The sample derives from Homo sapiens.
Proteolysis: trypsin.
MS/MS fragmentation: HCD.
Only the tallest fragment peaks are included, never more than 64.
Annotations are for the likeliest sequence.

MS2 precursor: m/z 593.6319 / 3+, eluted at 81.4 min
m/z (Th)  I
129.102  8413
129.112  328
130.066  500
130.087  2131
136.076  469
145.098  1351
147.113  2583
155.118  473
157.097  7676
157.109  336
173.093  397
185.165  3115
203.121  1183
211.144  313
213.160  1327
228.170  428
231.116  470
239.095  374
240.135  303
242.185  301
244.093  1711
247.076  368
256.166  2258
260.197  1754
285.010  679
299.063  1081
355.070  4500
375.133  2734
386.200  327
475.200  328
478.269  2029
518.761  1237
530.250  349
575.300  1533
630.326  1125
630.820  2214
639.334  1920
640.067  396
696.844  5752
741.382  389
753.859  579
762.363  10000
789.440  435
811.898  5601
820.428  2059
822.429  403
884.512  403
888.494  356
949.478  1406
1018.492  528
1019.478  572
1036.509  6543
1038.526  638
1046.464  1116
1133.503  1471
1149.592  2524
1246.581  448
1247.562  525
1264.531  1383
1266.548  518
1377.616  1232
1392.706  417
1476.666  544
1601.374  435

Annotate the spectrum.
147.113 (y1), 260.197 (y2), 478.269 (y4), 820.428 (y7), 949.478 (y8), 1036.509 (y9), 518.761 (y9^2+), 1149.592 (y10), 575.300 (y10^2+), 639.334 (y11^2+), 696.844 (y12^2+), 762.363 (y13^2+), 811.898 (y14^2+), 157.097 (b1), 256.166 (b2), 130.087 (y1-NH3), 242.185 (y2-H2O), 1018.492 (y9-H2O), 1019.478 (y9-NH3), 630.326 (y11-H2O^2+), 630.820 (y11-NH3^2+), 129.102 (a1), 228.170 (a2), 203.121 (internal VM-CO), 231.116 (internal VM), 244.093 (internal DQ), 247.076 (internal MD), 375.133 (internal MDQ)

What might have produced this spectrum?
#1 (+43.01)-LVMDQISEARDSMLK, probability 0.99

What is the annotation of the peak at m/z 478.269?
m/z 478.269 represents y4, namely the last 4 residues (SMLK), charge 1+.